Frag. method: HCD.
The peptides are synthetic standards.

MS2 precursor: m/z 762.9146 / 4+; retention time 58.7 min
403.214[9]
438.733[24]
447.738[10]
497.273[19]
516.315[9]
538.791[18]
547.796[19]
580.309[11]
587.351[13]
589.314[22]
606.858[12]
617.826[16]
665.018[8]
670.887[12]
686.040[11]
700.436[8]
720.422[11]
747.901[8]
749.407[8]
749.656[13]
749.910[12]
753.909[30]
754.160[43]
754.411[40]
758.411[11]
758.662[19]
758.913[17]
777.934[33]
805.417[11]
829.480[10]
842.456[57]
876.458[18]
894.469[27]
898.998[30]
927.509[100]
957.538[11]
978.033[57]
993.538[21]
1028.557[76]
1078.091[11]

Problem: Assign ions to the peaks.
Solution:
403.214,b8-H2O++
438.733,b9-H2O++
447.738,b9++
497.273,b10++
516.315,y4
538.791,b11-H2O++
547.796,b11++
587.351,y5
589.314,b12-H2O++
606.858,y10++
617.826,b13-H2O++
665.018,b19+++
670.887,y11++
686.040,y18+++
700.436,y6
720.422,y12++
747.901,b15++
758.411,prec-H2O++++
758.662,prec-NH3++++
758.913,prec-NH3++++ 13C
777.934,y13++
829.480,y7
842.456,y14++
876.458,b9-H2O
894.469,b9
898.998,y15++
927.509,y16++
957.538,y8
978.033,y17++
993.538,b10
1028.557,y18++
1078.091,y19++

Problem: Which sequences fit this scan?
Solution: EHVLGSLSAVTTGLEDVQRVQELAEVLR - 99%

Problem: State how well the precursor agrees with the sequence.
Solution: theoretical_mz=762.9136; error=+1.4 ppm.

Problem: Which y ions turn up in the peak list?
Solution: y4, y5, y6, y7, y8, y10, y11, y12, y13, y14, y15, y16, y17, y18 and y19.

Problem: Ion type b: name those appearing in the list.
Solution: b9, b10, b11, b15 and b19.

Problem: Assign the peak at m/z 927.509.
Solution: The peak at m/z 927.509 is the ion y16++, which here means the last 16 residues (GLEDVQRVQELAEVLR), charge 2+.